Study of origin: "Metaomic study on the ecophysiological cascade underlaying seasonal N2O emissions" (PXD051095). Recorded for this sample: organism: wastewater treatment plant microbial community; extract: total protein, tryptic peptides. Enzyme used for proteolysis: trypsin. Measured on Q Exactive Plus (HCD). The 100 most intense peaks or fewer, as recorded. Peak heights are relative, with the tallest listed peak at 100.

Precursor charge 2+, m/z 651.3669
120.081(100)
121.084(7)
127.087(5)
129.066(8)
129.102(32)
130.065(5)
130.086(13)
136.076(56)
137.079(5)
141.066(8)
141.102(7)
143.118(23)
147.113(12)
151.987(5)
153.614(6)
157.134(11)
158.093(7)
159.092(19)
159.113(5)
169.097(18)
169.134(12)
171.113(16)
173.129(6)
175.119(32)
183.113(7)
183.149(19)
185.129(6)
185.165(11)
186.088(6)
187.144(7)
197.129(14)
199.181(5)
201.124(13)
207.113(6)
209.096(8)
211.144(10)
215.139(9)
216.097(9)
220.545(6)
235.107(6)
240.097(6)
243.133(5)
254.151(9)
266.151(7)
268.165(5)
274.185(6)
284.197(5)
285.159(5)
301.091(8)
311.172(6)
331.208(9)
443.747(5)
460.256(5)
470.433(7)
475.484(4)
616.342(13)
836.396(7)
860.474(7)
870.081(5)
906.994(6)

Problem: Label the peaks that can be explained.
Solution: 175.119 y1; 274.185 y2; 331.208 y3; 460.256 y4; 616.342 y6; 860.474 y8; 171.113 b2; 284.197 b3; 158.093 y1-17; 143.118 a2

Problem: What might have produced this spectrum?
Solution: GLLSAMLGVEGVR
Est. probability: 0.99

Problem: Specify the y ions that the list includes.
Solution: y1, y2, y3, y4, y6 and y8.